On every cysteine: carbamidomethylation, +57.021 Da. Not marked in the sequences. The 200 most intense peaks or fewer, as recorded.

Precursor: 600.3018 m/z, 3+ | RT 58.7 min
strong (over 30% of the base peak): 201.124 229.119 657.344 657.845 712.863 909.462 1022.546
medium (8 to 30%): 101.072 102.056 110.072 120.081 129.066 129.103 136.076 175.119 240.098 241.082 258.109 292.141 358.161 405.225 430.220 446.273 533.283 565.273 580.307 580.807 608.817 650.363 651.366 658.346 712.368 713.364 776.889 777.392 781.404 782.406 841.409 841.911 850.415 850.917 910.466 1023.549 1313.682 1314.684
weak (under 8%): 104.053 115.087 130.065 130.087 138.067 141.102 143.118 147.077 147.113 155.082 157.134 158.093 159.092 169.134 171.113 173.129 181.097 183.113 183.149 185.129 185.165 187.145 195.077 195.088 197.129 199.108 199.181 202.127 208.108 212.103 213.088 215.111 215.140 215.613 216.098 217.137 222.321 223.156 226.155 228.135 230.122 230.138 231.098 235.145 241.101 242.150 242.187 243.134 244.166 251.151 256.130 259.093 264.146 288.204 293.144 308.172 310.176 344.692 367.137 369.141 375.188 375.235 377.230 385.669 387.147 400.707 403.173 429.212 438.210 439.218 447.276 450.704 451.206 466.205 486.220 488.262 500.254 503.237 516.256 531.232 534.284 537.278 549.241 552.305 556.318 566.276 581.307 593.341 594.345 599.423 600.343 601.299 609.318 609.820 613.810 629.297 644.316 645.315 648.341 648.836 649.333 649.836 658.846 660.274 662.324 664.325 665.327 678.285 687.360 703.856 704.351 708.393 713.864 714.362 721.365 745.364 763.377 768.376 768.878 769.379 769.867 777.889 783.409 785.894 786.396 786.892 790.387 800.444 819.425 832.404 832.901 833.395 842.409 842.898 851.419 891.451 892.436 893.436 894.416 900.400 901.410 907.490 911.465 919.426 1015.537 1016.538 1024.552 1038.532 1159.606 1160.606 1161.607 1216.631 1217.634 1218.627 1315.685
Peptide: VEEQPGHLQMGFASIR (0.99)
Elemental formula: C78H123N23O24S
Theoretical neutral mass: 1797.8832 Da
Intensity explained: 75%
Backbone bonds with an ion: 15 of 15
Observed mass: 1797.884 Da
Order taken from the database: none
Peak labels:
y12(2+): 657.34
a2: 201.12
y12(2+) isotope: 657.85
b2: 229.12
y8: 909.46
y13-17(2+): 712.86
y9: 1022.55
y6: 650.36
y7: 781.40
y10(2+): 580.31
y12(2+) 2nd isotope: 658.35
imm(H): 110.07
y13-17(2+) isotope: 713.36
y1: 175.12
y8 isotope: 910.47
internal PGH: 292.14
y13-18(2+): 712.37
y12: 1313.68
y9 isotope: 1023.55
imm(F): 120.08
y14-18(2+): 776.89
imm(E): 102.06
internal EQ-18: 240.10
y10(2+) isotope: 580.81
y4: 446.27
y14-18(2+) isotope: 777.39
internal EQ: 258.11
y15(2+): 850.42
y15(2+) isotope: 850.92
y7 isotope: 782.41
y15-18(2+): 841.41
y15-18(2+) isotope: 841.91
y6 isotope: 651.37
y12 isotope: 1314.68
internal PGHL: 405.23
internal EE-18: 241.08
imm(Q): 101.07
b3: 358.16
internal PGHLQ: 533.28
y11(2+): 608.82
imm(M): 104.05
y14(2+) isotope: 786.40
y3: 375.24
y12-17(2+): 648.84
y13-17(2+) 2nd isotope: 713.86
y14(2+): 785.89
y14-18(2+) 2nd isotope: 777.89
a2 isotope: 202.13
y15-18(2+) 2nd isotope: 842.41
y12(2+) 3rd isotope: 658.85
y11: 1216.63
internal HL: 251.15
y5: 593.34
y8 2nd isotope: 911.47
y12-18(2+): 648.34
y9 2nd isotope: 1024.55
y15(2+) 2nd isotope: 851.42
internal EE: 259.09
y10: 1159.61
y11(2+) isotope: 609.32
internal GH: 195.09
y12 2nd isotope: 1315.69
y12-17(2+) isotope: 649.33
internal PGHLQM: 664.33
y11 isotope: 1217.63
y2: 288.20
b2 isotope: 230.12
y7 2nd isotope: 783.41
y8-17: 892.44
y10(2+) 2nd isotope: 581.31
internal PG: 155.08
internal EE-28: 231.10
internal HL-28: 223.16
y10 isotope: 1160.61
y8-17 isotope: 893.44
y4 isotope: 447.28
y5 isotope: 594.35
y11 2nd isotope: 1218.63
y8-18: 891.45
internal PGH isotope: 293.14
internal LQ: 242.15
y14(2+) 2nd isotope: 786.89
y12-17(2+) 2nd isotope: 649.84
y11(2+) 2nd isotope: 609.82
internal EQ-18 isotope: 241.10
internal GHL: 308.17
internal PGHLQ isotope: 534.28
y13-17(2+) 3rd isotope: 714.36
b4: 486.22
internal PGHLQM isotope: 665.33
y10 2nd isotope: 1161.61
y1-17: 158.09
Probable second peptide in the scan: HNDVVPTMAQGVLEYK (3+, m/z 600.97): y1 147.11, y2 310.18, b3 367.14, y3 439.22, b4 466.21, y4 552.31, b5 565.27, b6 662.32, y6 708.39, b7 763.38, b8 894.42, y8 907.49, y9 1038.53

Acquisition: Sample organism: Homo sapiens. Conditions of this sample: material: bladder tissue; method: LC-MS/MS, Q Exactive HF. Fragmentation method: HCD.